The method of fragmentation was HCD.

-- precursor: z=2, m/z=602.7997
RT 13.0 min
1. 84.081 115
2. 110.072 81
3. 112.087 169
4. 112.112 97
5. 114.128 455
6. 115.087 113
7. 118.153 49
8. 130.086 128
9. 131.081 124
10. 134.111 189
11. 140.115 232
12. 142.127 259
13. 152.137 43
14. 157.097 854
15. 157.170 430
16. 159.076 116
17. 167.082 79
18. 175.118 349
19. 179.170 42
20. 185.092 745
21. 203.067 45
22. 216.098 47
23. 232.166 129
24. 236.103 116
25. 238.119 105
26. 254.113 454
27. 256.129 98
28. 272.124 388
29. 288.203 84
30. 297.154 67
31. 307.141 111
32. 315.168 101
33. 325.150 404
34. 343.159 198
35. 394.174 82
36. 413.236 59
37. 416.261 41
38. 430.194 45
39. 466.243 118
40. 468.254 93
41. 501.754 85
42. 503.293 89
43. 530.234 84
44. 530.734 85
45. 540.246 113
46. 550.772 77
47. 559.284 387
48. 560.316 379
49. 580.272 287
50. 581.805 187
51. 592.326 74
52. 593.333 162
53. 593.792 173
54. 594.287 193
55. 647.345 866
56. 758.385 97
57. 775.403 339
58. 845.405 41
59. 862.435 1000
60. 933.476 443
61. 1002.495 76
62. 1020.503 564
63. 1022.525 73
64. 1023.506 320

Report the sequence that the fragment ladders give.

Precursor record: m/z 602.7997 | charge 2+ | neutral mass 1203.585 Da.

y series, read from the C-terminus, starting from water plus a proton (19.018):
y1 175.118: +156.100 = R
y2 288.203: +113.085 = L/I
y3 416.261: +128.058 = Q
y4 503.293: +87.032 = S
y5 560.316: +57.023 = G
y6 647.345: +87.029 = S
y7 775.403: +128.058 = Q
y8 862.435: +87.032 = S
y9 933.476: +71.041 = A
y10 1020.503: +87.027 = S
Mass difference, last y ion to MH+: 184.09 = a mass that would fit P + S

Series: b; read from: N-terminus; start: a proton (1.007):
b2 185.092: +184.085 = a mass that would fit P + S
b3 272.124: +87.032 = S
b4 343.159: +71.035 = A
b5 430.194: +87.035 = S

These singly charged ions give only part of the sequence: {184.085}SASQSGSQLR. Each L may be isoleucine.

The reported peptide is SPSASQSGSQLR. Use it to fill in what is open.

The gap of 184.085 is SP, calculated 184.085.
Its calculated mass is 1203.584 Da, and the precursor gives 1203.585.

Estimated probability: 99%
Explained peaks: 175.118 (y(1)); 288.203 (y(2)); 416.261 (y(3)); 503.293 (y(4)); 560.316 (y(5)); 647.345 (y(6)); 775.403 (y(7)); 862.435 (y(8)); 933.476 (y(9)); 1020.503 (y(10)); 559.284 (y(11)++); 185.092 (b(2)); 272.124 (b(3)); 343.159 (b(4)); 430.194 (b(5)); 315.168 (y(6)-H2O++); 758.385 (y(7)-NH3); 845.405 (y(8)-NH3); 1002.495 (y(10)-H2O); 501.754 (y(10)-H2O++); 550.772 (y(11)-NH3++); 167.082 (b(2)-H2O); 254.113 (b(3)-H2O); 325.150 (b(4)-H2O); 540.246 (b(6)-H2O); 157.097 (a(2)); 593.792 (p-H2O++); 594.287 (p-NH3++); 131.081 (internal SA-CO); 159.076 (internal SA); 216.098 (internal SQ); 238.119 (internal PSA-H2O); 256.129 (internal PSA); 112.087 (immonium R-NH3)